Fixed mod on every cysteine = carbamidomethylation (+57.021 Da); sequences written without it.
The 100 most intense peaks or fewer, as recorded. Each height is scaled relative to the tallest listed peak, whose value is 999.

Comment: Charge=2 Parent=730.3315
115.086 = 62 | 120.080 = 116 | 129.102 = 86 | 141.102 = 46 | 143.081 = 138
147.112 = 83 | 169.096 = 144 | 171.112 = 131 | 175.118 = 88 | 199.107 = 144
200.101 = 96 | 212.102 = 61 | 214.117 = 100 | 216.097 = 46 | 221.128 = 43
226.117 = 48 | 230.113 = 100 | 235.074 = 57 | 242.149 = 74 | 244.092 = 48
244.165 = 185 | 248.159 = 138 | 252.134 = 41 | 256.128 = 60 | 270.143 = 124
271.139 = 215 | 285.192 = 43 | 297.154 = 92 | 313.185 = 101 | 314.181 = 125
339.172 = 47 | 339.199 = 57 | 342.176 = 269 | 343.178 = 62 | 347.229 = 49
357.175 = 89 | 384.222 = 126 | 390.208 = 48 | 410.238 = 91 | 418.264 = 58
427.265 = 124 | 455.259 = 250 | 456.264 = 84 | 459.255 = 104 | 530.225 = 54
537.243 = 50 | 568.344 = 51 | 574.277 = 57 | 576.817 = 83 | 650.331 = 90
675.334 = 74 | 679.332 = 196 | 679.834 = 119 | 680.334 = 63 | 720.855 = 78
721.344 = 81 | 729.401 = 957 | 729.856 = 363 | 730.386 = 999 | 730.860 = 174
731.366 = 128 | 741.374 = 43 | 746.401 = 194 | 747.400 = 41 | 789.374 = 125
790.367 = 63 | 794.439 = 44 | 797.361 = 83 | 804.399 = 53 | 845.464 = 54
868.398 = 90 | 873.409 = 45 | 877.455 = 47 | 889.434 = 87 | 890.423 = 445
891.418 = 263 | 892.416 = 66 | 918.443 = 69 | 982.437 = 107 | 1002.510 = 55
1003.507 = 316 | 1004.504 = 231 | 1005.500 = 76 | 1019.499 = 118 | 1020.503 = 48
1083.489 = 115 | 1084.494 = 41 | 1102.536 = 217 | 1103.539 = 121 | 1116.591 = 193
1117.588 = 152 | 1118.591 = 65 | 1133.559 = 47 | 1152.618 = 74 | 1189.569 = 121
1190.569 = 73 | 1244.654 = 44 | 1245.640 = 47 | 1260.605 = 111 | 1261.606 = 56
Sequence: GATFTNAM[Oxidation]LM[Oxidation]QSR, probable, 90%
Modified residues: oxidation on M8 and oxidation on M10; Molecular formula: C59H98N18O21S2; Monoisotopic mass: 1458.6595 Da; Measured neutral mass: 1458.648 Da; Order taken from the database: G1-T3, Q11-S12
Explained peaks:
* 175.118 = y(1)
* 390.208 = y(3)
* 537.243 = y(4)
* 650.331 = y(5)
* 797.361 = y(6)
* 868.398 = y(7)
* 982.437 = y(8)
* 1083.489 = y(9)
* 230.113 = b(3)
* 804.399 = y(7)-CH4SO
* 918.443 = y(8)-CH4SO
* 212.102 = b(3)-H2O
* 120.080 = immonium F
* 1084.494 = y(9) iso1
Probable co-eluting peptide: AAAGALITNTNSQPK (2+, m/z 728.89): b(2) 143.081, y(1) 147.112, b(3) 214.117, y(2) 244.165, b(4) 271.139, b(5) 342.176, b(6) 455.259, y(4) 459.255, b(7) 568.344, y(8) 889.434

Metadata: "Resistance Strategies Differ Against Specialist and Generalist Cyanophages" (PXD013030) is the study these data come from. Experimental condition: organism: Synechococcus; treatment: cyanophage infection. Digest: trypsin. Fragment spectra were generated by HCD and measured on Q Exactive.